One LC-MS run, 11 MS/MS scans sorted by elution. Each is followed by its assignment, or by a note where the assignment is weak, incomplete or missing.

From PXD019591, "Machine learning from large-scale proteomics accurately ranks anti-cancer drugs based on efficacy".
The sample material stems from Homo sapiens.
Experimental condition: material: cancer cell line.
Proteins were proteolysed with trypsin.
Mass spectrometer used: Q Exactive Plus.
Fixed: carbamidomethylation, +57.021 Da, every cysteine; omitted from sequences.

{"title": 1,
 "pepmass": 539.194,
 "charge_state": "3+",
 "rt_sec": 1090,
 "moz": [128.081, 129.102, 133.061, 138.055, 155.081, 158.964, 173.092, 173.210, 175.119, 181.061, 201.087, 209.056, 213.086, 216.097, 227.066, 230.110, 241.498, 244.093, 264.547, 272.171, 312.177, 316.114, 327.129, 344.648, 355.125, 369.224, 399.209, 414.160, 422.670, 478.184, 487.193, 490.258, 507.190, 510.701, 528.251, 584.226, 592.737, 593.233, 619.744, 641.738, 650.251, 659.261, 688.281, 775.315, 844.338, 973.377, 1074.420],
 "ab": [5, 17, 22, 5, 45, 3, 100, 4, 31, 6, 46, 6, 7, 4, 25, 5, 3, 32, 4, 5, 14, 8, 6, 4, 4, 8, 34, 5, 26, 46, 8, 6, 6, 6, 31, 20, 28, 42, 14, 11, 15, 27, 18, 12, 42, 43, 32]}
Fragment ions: y1 175.119 | y2 312.177 | y3 399.209 | y4 528.251 | y5 688.281 | y5(2+) 344.648 | y6 775.315 | b2 201.087 | b3 316.114 | y7-H3PO4 844.338 | y7-H3PO4(2+) 422.670 | y8-H3PO4 973.377 | y8-H3PO4(2+) 487.193 | y9-H3PO4 1074.420 | y11-H3PO4(2+) 659.261 | a2 173.092 | int DQ-CO 216.097 | int DQ 244.093
Best candidate: AEDQTES[Phospho]SCESHR (strong) / AEDQTESS[Phospho]CESHR (very weak)
Source protein: Multiple myeloma tumor-associated protein 2 (MMTAG2, Q9BU76); Precursor neutral mass: 1614.560 Da; Order taken from the database: A1-E2, Q4-S7

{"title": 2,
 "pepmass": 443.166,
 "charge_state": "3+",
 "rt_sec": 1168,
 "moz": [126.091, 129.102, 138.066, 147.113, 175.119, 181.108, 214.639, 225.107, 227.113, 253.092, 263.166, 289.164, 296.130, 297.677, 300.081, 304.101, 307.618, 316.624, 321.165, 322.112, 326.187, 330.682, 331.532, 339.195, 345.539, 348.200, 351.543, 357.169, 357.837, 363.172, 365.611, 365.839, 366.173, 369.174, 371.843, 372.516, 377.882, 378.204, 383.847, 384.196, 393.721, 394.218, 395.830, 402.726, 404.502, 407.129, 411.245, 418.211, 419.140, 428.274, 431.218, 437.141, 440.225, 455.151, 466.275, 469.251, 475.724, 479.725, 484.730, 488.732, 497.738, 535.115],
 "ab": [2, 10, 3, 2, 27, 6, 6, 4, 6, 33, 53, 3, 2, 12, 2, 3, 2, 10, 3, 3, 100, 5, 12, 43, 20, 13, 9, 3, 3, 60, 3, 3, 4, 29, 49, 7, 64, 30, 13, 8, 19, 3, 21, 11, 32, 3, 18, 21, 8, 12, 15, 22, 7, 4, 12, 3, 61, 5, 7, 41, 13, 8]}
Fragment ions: y1 175.119 | y3 428.274 | y3(2+) 214.639 | y4(2+) 263.166 | b2 253.092 | b4 535.115 | y3-NH3 411.245 | y5-H3PO4(2+) 297.677 | y6-H3PO4(2+) 348.200 | b3-H3PO4 322.112 | b4-H3PO4 437.141
Best candidate: HDS[Phospho]DTS[Phospho]PPRR (strong)
Source protein: BUD13 homolog (BUD13, Q9BRD0); Precursor neutral mass: 1326.476 Da; Order taken from the database: H1-D2, S3-D4, T5-S6, P8-R9

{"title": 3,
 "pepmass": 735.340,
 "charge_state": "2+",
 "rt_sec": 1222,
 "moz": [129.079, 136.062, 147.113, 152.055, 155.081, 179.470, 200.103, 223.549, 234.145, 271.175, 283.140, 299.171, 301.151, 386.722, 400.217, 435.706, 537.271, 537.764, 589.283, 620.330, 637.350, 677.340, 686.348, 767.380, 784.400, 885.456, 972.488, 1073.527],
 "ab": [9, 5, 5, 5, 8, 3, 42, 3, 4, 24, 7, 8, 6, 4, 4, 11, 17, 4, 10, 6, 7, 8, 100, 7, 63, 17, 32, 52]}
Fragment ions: y1 147.113 | y2 234.145 | b3 200.103 | b4 299.171 | b5 400.217 | y7-H3PO4 784.400 | y8-H3PO4 885.456 | y9-H3PO4 972.488 | y10-H3PO4 1073.527 | y10-H3PO4(2+) 537.271 | a4 271.175 | prec-H3PO4(2+) 686.348
Best candidate: AGAVTSTPNRNS[Phospho]SK (moderate) / AGAVTSTPNRNSS[Phospho]K (very weak)
Source protein: Protein phosphatase 1H (PPM1H, Q9ULR3); Precursor neutral mass: 1468.665 Da

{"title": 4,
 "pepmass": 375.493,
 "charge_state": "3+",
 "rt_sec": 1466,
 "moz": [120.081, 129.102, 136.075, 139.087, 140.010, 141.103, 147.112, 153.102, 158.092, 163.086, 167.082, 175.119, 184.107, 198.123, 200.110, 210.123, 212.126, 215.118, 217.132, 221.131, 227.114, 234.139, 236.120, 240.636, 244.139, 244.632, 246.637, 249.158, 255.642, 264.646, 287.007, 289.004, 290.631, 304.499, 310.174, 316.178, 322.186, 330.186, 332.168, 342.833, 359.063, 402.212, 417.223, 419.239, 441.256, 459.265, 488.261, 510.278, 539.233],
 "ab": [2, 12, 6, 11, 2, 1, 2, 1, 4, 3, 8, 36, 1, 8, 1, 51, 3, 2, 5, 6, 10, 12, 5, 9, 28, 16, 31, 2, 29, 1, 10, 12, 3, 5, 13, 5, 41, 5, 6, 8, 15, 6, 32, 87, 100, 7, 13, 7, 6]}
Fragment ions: y1 175.119 | y2 322.186 | y3 419.239 | y3(2+) 210.123 | b2 244.139 | b4 539.233 | y1-NH3 158.092 | y3-NH3 402.212 | y4-H3PO4 488.261 | y4-H3PO4(2+) 244.632 | b2-NH3 227.114 | b4-H3PO4 441.256 | b4-H3PO4(2+) 221.131 | prec-H3PO4(3+) 342.833 | imm F 120.081
Best candidate: SRS[Phospho]KS[Phospho]PFR (very strong)
Source protein: RNA-binding protein 39 (RBM39, Q14498); Precursor neutral mass: 1123.457 Da; Order taken from the database: S1-R2, S3-K4

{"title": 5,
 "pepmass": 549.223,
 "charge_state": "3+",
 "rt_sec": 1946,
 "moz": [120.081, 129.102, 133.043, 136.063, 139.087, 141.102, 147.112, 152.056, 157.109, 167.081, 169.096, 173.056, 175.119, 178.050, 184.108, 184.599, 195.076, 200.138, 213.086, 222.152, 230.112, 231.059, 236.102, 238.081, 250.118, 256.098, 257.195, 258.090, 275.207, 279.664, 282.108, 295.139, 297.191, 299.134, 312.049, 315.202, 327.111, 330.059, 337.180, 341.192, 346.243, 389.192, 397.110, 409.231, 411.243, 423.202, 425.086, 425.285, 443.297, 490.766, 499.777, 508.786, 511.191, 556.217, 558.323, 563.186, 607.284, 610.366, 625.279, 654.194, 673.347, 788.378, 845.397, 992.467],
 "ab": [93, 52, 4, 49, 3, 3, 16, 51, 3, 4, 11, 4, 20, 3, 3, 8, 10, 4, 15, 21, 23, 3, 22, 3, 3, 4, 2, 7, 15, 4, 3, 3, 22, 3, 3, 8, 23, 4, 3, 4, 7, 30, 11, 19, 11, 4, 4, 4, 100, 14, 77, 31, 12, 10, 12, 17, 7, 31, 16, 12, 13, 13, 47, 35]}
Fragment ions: y1 147.112 | y2 275.207 | y3 346.243 | y4 443.297 | y4(2+) 222.152 | y5 558.323 | y5(2+) 279.664 | y6 673.347 | y6(2+) 337.180 | y7 788.378 | y8 845.397 | y8(2+) 423.202 | y9 992.467 | y11(2+) 625.279 | b2 230.112 | b3 397.110 | b5 654.194 | y1-H2O 129.102 | y2-H2O 257.195 | y4-H2O 425.285 | b2-NH3 213.086 | b3-H3PO4 299.134 | b5-H3PO4 556.217 | int PA-CO 141.102 | int PA 169.096 | int GD 173.056 | int AK 200.138 | int DD 231.059 | int PC 258.090 | int PAK 297.191 | int S[Phospho]PC 425.086 | imm F 120.081 | imm C(cam) 133.043
Best candidate: TQS[Phospho]PCFGDDDPAKK (very strong)
Source protein: Secernin-1 (SCRN1, Q12765); Precursor neutral mass: 1644.647 Da; Order taken from the database: T1-Q2, P4-C5

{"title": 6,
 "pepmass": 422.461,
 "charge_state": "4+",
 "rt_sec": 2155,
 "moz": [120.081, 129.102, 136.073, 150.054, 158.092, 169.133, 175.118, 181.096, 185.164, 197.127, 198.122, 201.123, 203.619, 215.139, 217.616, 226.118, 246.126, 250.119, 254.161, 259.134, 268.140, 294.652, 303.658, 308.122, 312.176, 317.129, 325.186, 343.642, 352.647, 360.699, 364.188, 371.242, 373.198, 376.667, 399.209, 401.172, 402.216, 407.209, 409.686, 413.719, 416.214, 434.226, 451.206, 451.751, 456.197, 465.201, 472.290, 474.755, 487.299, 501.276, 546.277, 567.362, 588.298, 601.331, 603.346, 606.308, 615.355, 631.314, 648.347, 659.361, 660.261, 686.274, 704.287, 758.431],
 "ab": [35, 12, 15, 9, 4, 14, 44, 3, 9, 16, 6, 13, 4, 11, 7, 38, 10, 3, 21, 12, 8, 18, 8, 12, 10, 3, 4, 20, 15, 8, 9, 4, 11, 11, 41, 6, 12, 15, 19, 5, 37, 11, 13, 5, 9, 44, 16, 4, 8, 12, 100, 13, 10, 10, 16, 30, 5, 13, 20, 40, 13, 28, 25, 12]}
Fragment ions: y1 175.118 | y2 312.176 | y3 399.209 | y4 546.277 | y5 659.361 | y6 758.431 | b5(2+) 317.129 | b6 704.287 | b6(2+) 352.647 | b7(2+) 401.172 | b8(2+) 465.201 | y1-NH3 158.092 | b4-H3PO4 434.226 | b4-H3PO4(2+) 217.616 | b5-H3PO4(2+) 268.140 | b5-H2O(2+) 308.122 | b6-H3PO4 606.308 | b6-H2O 686.274 | b6-H3PO4(2+) 303.658 | b6-H2O(2+) 343.642 | b8-H3PO4(2+) 416.214 | b8-H2O(2+) 456.197 | int PQ-CO 198.122 | int PQ 226.118 | int PQV 325.186 | imm F 120.081
Best candidate: RAS[Phospho]HTAPQVLFSHR (very strong)
Source protein: Actin-related protein 2/3 complex subunit 2 (ARPC2, O15144); Precursor neutral mass: 1685.815 Da; Order taken from the database: R1-T5

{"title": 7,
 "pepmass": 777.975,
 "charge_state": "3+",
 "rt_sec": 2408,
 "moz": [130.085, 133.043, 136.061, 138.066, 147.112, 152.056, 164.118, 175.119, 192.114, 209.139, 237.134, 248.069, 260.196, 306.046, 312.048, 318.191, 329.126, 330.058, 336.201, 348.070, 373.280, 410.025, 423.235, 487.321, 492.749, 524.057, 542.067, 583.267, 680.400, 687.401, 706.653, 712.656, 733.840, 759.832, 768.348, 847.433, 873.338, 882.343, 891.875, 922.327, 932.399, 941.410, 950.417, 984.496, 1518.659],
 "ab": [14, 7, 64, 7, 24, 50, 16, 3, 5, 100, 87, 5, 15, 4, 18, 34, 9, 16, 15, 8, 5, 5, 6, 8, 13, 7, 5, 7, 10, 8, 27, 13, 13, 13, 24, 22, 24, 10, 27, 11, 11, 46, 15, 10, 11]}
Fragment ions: y1 147.112 | y2 260.196 | y3 373.280 | y4 487.321 | y6 687.401 | y7 847.433 | y8 984.496 | y8(2+) 492.749 | b2 237.134 | b3 336.201 | b4 423.235 | b5 583.267 | y1-NH3 130.085 | b3-H2O 318.191 | a2 209.139 | int SC 248.069 | imm C(cam) 133.043
Best candidate: HVVSCS[Phospho]S[Phospho]QDSTHCAENLLK (very weak) / HVVSCS[Phospho]SQDS[Phospho]THCAENLLK (very weak) / HVVSCSS[Phospho]QDS[Phospho]THCAENLLK (very weak)
Source protein: DNA repair protein XRCC1 (XRCC1, P18887); Precursor neutral mass: 2330.903 Da

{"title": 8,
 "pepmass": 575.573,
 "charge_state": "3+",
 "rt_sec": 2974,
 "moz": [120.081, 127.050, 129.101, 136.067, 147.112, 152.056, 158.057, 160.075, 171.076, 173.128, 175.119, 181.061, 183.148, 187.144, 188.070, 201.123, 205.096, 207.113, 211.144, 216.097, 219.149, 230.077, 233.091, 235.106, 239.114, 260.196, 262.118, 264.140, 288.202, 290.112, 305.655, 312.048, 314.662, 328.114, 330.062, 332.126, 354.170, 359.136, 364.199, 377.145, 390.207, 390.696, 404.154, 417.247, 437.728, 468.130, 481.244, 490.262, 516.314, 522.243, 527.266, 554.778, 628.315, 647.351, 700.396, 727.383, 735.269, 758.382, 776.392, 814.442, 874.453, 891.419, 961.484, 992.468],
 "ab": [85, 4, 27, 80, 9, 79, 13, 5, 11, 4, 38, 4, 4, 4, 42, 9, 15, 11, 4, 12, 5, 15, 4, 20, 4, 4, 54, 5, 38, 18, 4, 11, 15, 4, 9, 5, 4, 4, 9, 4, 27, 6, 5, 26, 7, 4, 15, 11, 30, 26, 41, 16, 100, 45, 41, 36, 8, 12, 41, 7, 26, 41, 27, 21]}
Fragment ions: y1 175.119 | y3 390.207 | y4 527.266 | y4(2+) 264.140 | y5 628.315 | y5(2+) 314.662 | y6 727.383 | y6(2+) 364.199 | y7 874.453 | y7(2+) 437.728 | y8 961.484 | y8(2+) 481.244 | y9(2+) 554.778 | y5-H2O(2+) 305.655 | b2-H3PO4 127.050 | b3-H3PO4 290.112 | b4-H3PO4 404.154 | int NDF 377.145 | imm F 120.081
Best candidate: GS[Phospho]YNDFSFVTHTNR (very strong)
Source protein: Phosphatidylserine decarboxylase proenzyme, mitochondrial (PISD, Q9UG56); Precursor neutral mass: 1723.697 Da; Order taken from the database: G1-D5, T12-N13

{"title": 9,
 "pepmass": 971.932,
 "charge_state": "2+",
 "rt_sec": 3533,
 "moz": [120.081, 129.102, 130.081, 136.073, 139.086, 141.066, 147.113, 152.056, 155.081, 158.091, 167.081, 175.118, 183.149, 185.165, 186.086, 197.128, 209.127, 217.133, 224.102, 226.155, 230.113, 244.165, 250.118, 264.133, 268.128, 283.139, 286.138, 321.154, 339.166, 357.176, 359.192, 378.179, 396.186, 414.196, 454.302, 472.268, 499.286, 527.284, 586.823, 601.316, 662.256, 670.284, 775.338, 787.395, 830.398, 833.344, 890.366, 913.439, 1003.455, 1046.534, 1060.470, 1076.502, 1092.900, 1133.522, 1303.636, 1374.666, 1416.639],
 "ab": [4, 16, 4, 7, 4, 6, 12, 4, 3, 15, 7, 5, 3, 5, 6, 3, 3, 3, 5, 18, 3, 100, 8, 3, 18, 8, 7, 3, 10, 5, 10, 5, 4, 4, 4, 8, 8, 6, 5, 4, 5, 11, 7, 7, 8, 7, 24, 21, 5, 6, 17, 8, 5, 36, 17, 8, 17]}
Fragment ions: y1 147.113 | y2 244.165 | y3 359.192 | y4 472.268 | y5 601.316 | y6 787.395 | b2 186.086 | b3 283.139 | y1-H2O 129.102 | y2-H2O 226.155 | y8-H3PO4 913.439 | y9-H3PO4 1076.502 | y10-H3PO4 1133.522 | y12-H3PO4 1303.636 | y13-H3PO4 1374.666 | y16-H3PO4(2+) 830.398 | a2 158.091 | int TAG 230.113 | int PST-H2O 268.128 | int PST 286.138 | int APST 357.176 | int PSTAG 414.196 | int PSTAGL 527.284
Best candidate: NAPSTAGLGYGS[Phospho]WEIDPK (very strong)
Source protein: Tyrosine-protein kinase BTK (BTK, Q06187); Precursor neutral mass: 1941.849 Da; Order taken from the database: N1-A2, S4-S12

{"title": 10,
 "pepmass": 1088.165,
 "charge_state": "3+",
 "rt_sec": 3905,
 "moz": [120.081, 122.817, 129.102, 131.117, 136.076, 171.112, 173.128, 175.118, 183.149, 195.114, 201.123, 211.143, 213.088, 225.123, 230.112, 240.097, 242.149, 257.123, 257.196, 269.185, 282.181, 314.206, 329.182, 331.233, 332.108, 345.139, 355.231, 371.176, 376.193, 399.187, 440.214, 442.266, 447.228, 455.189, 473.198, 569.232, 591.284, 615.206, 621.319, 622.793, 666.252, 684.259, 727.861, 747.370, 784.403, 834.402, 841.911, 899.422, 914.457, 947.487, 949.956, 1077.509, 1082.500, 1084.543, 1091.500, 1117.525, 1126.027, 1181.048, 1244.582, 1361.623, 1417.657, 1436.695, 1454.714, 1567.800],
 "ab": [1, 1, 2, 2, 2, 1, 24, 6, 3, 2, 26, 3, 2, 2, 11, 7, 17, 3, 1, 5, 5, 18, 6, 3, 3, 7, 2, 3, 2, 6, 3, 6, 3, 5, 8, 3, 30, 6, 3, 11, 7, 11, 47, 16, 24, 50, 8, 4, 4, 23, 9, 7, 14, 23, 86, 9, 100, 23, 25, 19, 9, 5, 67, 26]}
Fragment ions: y1 175.118 | y3 376.193 | y4 447.228 | y6 591.284 | y8 747.370 | y9 834.402 | y10 947.487 | y11 1084.543 | y12 1244.582 | y12(2+) 622.793 | y14 1454.714 | y14(2+) 727.861 | y15 1567.800 | y15(2+) 784.403 | y16(2+) 841.911 | y17(2+) 899.422 | y18(2+) 949.956 | b2 201.123 | b3 314.206 | b4 442.266 | b8 914.457 | y14-H2O 1436.695 | y20-H3PO4(2+) 1077.509 | y21-H3PO4(2+) 1126.027 | a2 173.128 | prec-NH3(3+) 1082.500 | int LP-CO 183.149 | int LP 211.143 | int LQ 242.149 | int QQ 257.123 | int LQS 329.182 | int TDD 332.108 | int QSE 345.139 | int LLQ 355.231 | int PLC 371.176 | int QSEQ 473.198 | int PLCHL 621.319
Best candidate: SLLQSEQQPS[Phospho]WTDDLPLCHLSGVGSASNR (very strong)
Source protein: TGF-beta-activated kinase 1 and MAP3K7-binding protein 1 (TAB1, Q15750); Precursor neutral mass: 3261.473 Da; Order taken from the database: S1-L2, S5-Q8, P9-W11, P16-L17, G22-V23, G24-S25, S27-N28

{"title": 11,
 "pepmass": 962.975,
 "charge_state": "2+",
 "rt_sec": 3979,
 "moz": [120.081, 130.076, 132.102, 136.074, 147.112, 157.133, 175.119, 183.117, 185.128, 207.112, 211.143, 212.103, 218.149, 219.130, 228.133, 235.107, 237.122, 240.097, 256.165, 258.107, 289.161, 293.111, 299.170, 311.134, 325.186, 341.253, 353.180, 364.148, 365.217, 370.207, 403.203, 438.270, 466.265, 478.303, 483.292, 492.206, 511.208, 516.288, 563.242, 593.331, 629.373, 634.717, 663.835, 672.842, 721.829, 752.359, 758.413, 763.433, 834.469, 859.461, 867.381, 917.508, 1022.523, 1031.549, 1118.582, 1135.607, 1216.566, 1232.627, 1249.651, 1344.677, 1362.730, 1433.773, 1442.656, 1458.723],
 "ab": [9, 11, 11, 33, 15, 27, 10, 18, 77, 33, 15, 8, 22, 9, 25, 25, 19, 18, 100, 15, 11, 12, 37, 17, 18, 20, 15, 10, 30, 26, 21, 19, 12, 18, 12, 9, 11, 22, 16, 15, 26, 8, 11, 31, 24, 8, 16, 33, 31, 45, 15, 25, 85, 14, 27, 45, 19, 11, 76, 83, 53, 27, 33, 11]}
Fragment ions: y1 147.112 | y2 218.149 | y3 365.217 | y4 478.303 | y5 593.331 | y7 763.433 | y8 834.469 | y11 1216.566 | y13 1442.656 | y13(2+) 721.829 | b2 185.128 | b3 256.165 | b5 483.292 | y9-H3PO4 917.508 | y10-H3PO4 1031.549 | y11-H3PO4 1118.582 | y13-H3PO4 1344.677 | y13-H3PO4(2+) 672.842 | y14-H3PO4 1458.723 | b5-NH3 466.265 | a2 157.133 | int NP 212.103 | int LN 228.133 | int ALN 299.170 | int LNP 325.186 | int AALN 370.207 | imm F 120.081
Best candidate: LAALNPESNT[Phospho]AGLDIFAK (strong)
Source protein: Chloride intracellular channel protein 1 (CLIC1, O00299); Precursor neutral mass: 1923.935 Da; Order taken from the database: L1-A2, L4-N5, P6-E7, S8-T10, G12-L13